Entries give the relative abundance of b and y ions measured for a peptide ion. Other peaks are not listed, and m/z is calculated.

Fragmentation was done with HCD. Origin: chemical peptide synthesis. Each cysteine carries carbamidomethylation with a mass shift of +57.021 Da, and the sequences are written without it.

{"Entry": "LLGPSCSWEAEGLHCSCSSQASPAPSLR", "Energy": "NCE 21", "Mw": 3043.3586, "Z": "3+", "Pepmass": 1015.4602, "m_z": [175.12,227.18,284.20,472.29,628.31,640.38,727.41,769.36,798.45,822.86,849.37,892.89,907.92,926.51,972.44,1007.96,1013.54,1030.47,1059.94,1072.48,1100.57,1123.97,1159.49,1165.52,1203.00,1209.03,1230.55,1260.60,1287.05,1287.57,1289.05,1332.57,1381.09,1400.65,1409.60,1435.63], "rel": [13.3,53.3,13.3,33.3,13.3,53.3,40.0,13.3,26.7,26.7,6.7,6.7,46.7,13.3,26.7,46.7,13.3,6.7,6.7,33.3,13.3,13.3,20.0,13.3,26.7,40.0,6.7,6.7,13.3,13.3,20.0,20.0,13.3,13.3,100.0,6.7], "label": ["y1","b2","b3","y4","b6","y6","y7","b14(2+)","y8","y15(2+)","b15(2+)","b16(2+)","y17(2+)","y9","y18(2+)","y19(2+)","y10","b9","b19(2+)","y20(2+)","y11","b20(2+)","b21(2+)","y21(2+)","b22(2+)","y22(2+)","b11","y12","b24(2+)","b12","y23(2+)","y24(2+)","y25(2+)","b13","y26(2+)","b27(2+)"]}

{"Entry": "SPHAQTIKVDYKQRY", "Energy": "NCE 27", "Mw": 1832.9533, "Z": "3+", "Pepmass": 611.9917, "m_z": [182.08,185.09,322.15,379.20,393.19,436.72,466.24,481.77,486.25,539.29,550.30,594.34,622.29,657.36,721.39,735.38,756.91,757.40,825.44,872.43,971.49], "rel": [8.3,16.7,25.0,41.7,8.3,16.7,16.7,8.3,25.0,16.7,25.0,16.7,8.3,16.7,33.3,8.3,100.0,91.7,66.7,33.3,25.0], "label": ["y1","b2","b3","y5(2+)","b4","y6(2+)","y3","b9(2+)","y7(2+)","b10(2+)","y8(2+)","y4","b6","y10(2+)","y11(2+)","b7","y12(2+)","y5","y13(2+)","y6","y7"]}

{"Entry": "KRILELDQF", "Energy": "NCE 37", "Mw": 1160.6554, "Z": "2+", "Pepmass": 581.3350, "m_z": [166.09,256.19,285.20,294.14,320.71,377.25,398.29,434.77,498.80,511.37,640.41,753.50,868.53,996.58,1033.57], "rel": [54.0,1.0,17.0,7.0,10.0,13.0,8.0,31.0,4.0,23.0,92.0,28.0,100.0,12.0,1.0], "label": ["y1","b4(2+)","b2","y2","b5(2+)","b6(2+)","b3","b7(2+)","b8(2+)","b4","b5","b6","b7","b8","y8"]}

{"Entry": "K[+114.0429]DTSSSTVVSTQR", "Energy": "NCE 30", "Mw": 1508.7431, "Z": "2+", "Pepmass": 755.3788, "m_z": [175.12,303.18,358.17,404.23,459.22,491.26,546.25,590.33,633.28,689.39,720.32,790.44,821.36,877.47,920.43,964.51,1019.50,1051.54,1106.53,1152.59,1267.61], "rel": [11.0,8.0,58.0,14.0,26.0,86.0,16.0,65.0,13.0,32.0,7.0,33.0,7.0,57.0,17.0,68.0,18.0,64.0,3.0,100.0,37.0], "label": ["y1","y2","b2","y3","b3","y4","b4","y5","b5","y6","b6","y7","b7","y8","b8","y9","b9","y10","b10","y11","y12"]}

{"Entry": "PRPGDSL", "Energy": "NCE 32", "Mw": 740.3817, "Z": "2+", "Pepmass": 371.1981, "m_z": [132.10,219.13,254.16,262.13,305.65,408.24,488.24,523.26,610.29,644.34], "rel": [35.0,15.0,70.0,15.0,6.0,8.0,10.0,100.0,30.0,8.0], "label": ["y1","y2","b2","b5(2+)","b6(2+)","b4","y5","b5","b6","y6"]}

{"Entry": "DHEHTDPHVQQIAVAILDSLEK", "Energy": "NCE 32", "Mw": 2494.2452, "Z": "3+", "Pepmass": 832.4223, "m_z": [147.11,253.09,276.16,382.14,476.27,485.19,519.19,534.73,591.30,598.76,620.24,662.79,704.38,719.33,735.27,754.85,804.38,817.47,839.90,881.00,888.50,896.44,938.51,969.38,987.57,1058.61,1068.45,1122.09,1171.69,1299.75,1427.81,1526.88], "rel": [10.0,24.0,8.0,16.0,14.0,19.0,7.0,9.0,6.0,9.0,14.0,24.0,13.0,10.0,100.0,14.0,12.0,10.0,18.0,58.0,19.0,4.0,3.0,6.0,16.0,36.0,3.0,3.0,14.0,10.0,14.0,9.0], "label": ["y1","b2","y2","b3","y4","b8(2+)","b4","b9(2+)","y5","b10(2+)","b5","b11(2+)","y6","b12(2+)","b6","b13(2+)","b14(2+)","y7","b15(2+)","y16(2+)","y8","b16(2+)","y17(2+)","b8","y9","y10","b9","y20(2+)","y11","y12","y13","y14"]}

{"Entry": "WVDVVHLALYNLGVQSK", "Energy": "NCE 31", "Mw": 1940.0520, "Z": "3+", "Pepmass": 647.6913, "m_z": [147.11,234.14,286.15,316.19,362.20,368.69,401.18,425.23,454.75,460.75,461.27,500.25,517.30,518.29,598.83,599.32,631.38,655.85,671.88,712.39,721.41,736.38,745.42,770.95,828.46,849.46,877.99,908.48,920.50,1021.57,1033.58,1092.60,1196.65,1205.69,1310.69,1342.75], "rel": [10.4,32.3,35.4,3.1,34.4,9.4,8.3,8.3,2.1,8.3,19.8,4.2,2.1,100.0,2.1,6.2,41.7,3.1,45.8,3.1,11.5,8.3,56.2,7.3,76.0,7.3,37.5,53.1,14.6,34.4,14.6,57.3,6.2,26.0,4.2,8.3], "label": ["y1","y2","b2","y6(2+)","y3","b6(2+)","b3","b7(2+)","y8(2+)","b8(2+)","y4","b4","b9(2+)","y5","b10(2+)","b5","y6","b11(2+)","y12(2+)","b12(2+)","y13(2+)","b6","y7","y14(2+)","y15(2+)","b7","y16(2+)","y8","b8","y9","b9","y10","b10","y11","b11","y12"]}

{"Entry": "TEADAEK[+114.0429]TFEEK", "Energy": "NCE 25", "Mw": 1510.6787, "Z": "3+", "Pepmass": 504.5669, "m_z": [147.11,203.10,231.10,276.16,302.13,405.20,417.16,430.19,448.23,488.20,512.75,548.27,552.27,605.78,617.24,641.30,653.31,683.29,705.82,895.45,1024.49,1095.53], "rel": [11.0,64.0,56.0,16.0,5.0,8.0,6.0,5.0,15.0,3.0,4.0,26.0,27.0,15.0,6.0,100.0,45.0,3.0,17.0,15.0,7.0,3.0], "label": ["y1","y3(2+)","b2","y2","b3","y3","b4","b7(2+)","y6(2+)","b5","y7(2+)","y8(2+)","y4","y9(2+)","b6","y10(2+)","y5","b11(2+)","y11(2+)","y6","y7","y8"]}

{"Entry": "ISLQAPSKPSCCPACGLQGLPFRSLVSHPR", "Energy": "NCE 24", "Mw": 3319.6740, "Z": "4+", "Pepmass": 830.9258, "m_z": [513.30,832.47,912.49,936.80,960.48,996.53,1003.17], "rel": [14.3,28.6,14.3,100.0,57.1,28.6,28.6], "label": ["b5","y15(2+)","y16(2+)","y25(3+)","y26(3+)","y18(2+)","y27(3+)"]}

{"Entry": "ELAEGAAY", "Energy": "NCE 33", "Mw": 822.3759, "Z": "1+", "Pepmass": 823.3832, "m_z": [182.08,243.13,253.12,314.17,500.24,571.27,581.26,642.31], "rel": [35.5,100.0,66.7,77.8,24.4,66.7,17.8,15.6], "label": ["y1","b2","y2","b3","b5","b6","y6","b7"]}

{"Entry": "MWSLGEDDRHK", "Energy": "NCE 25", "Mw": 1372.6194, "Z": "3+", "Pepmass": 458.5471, "m_z": [147.11,278.15,318.13,405.16,428.70,440.27,485.24,528.76,555.30,621.80,670.33,799.37,856.39,969.47,1056.51], "rel": [4.0,3.0,14.0,2.0,11.0,3.0,12.0,100.0,2.0,63.0,3.0,1.0,11.0,2.0,1.0], "label": ["y1","y4(2+)","b2","b3","y7(2+)","y3","y8(2+)","y9(2+)","y4","y10(2+)","y5","y6","y7","y8","y9"]}

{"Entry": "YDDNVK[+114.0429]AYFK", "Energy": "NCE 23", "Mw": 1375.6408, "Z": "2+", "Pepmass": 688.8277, "m_z": [147.11,279.10,294.18,394.12,457.24,492.27,508.17,528.28,549.78,607.24,607.30,770.42,849.37,869.49,920.41,983.53,1083.47,1098.56,1213.58,1230.54], "rel": [19.0,31.0,33.0,19.0,29.0,5.0,19.0,54.0,45.0,25.0,13.0,100.0,24.0,21.0,13.0,22.0,18.0,38.0,18.0,18.0], "label": ["y1","b2","y2","b3","y3","y7(2+)","b4","y4","y8(2+)","b5","y9(2+)","y5","b6","y6","b7","y7","b8","y8","y9","b9"]}

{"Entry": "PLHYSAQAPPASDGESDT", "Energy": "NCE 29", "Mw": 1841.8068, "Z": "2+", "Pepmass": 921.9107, "m_z": [120.07,235.09,322.12,348.20,483.25,508.19,511.27,531.77,567.29,598.30,623.22,668.32,669.34,696.83,710.25,761.35,797.39,804.87,862.38,868.43,878.34,965.48,975.39,1046.43,1133.57,1220.61,1335.63,1392.65,1521.70], "rel": [2.0,2.0,4.0,5.0,2.0,3.0,5.0,2.0,2.0,5.0,3.0,1.0,7.0,4.0,6.0,7.0,22.0,4.0,5.0,100.0,12.0,8.0,81.0,7.0,10.0,4.0,3.0,1.0,3.0], "label": ["y1","y2","y3","b3","b9(2+)","y5","b4","b10(2+)","b11(2+)","b5","y6","b13(2+)","b6","b14(2+)","y7","b15(2+)","b7","b16(2+)","b17(2+)","b8","y9","b9","y10","y11","b11","b12","b13","b14","b15"]}

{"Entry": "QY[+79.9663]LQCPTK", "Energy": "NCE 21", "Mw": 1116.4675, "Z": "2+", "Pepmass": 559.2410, "m_z": [147.11,248.16,345.21,372.10,485.18,505.24,613.24,633.30,746.39,773.27,989.42], "rel": [12.0,5.0,100.0,16.0,18.0,89.0,20.0,21.0,36.0,5.0,11.0], "label": ["y1","y2","y3","b2","b3","y4","b4","y5","y6","b5","y7"]}